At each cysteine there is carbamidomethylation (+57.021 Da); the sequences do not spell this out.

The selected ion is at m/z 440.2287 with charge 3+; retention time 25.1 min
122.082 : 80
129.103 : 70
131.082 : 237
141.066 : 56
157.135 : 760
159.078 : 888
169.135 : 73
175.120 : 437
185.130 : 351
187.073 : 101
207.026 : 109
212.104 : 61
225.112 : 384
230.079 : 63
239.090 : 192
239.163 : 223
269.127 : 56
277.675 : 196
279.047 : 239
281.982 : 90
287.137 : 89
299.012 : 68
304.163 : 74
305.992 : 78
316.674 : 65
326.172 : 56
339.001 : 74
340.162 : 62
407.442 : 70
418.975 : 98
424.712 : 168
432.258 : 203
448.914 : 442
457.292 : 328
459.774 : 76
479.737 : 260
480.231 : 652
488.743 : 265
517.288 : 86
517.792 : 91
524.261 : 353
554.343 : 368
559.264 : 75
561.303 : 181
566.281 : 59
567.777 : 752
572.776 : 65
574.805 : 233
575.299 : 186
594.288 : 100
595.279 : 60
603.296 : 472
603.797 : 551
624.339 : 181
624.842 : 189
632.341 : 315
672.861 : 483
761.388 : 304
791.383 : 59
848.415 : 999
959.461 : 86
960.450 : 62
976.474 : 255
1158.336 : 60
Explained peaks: {"175.120": "y1+ +R", "304.163": "y2+ +E", "432.258": "y3+ +K", "561.303": "y4+ +E", "632.341": "y5+ +A", "316.674": "y5++", "761.388": "y6+ +E", "848.415": "y7+ +S", "424.712": "y7++", "976.474": "y8+ +Q", "488.743": "y8++", "524.261": "y9++ +A", "567.777": "y10++ +S", "603.296": "y11++ +A", "185.130": "b2+ +LA", "572.776": "b11++", "287.137": "y2-NH3+", "479.737": "y8-H2O++", "480.231": "y8-NH3++", "559.264": "y10-NH3++", "594.288": "y11-H2O++", "157.135": "a2+", "131.082": "int(AS-CO)", "141.066": "int(AS-H2O)", "159.078": "int(AS)", "603.797": "y11++ M+1"}
Candidate: LASAQSEAEKER (prob. 99%)
Elemental formula: C53H91N17O22 | Monoisotopic mass: 1317.6525 Da | Error: +8.9 ppm | Explained intensity: 62% | Bond coverage: 11 of 11 | Species: Homo sapiens | Neutral mass: 1317.664 Da | Residues the ladder does not order: none

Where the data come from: Source organism: Homo sapiens. Peptide fragmentation: HCD.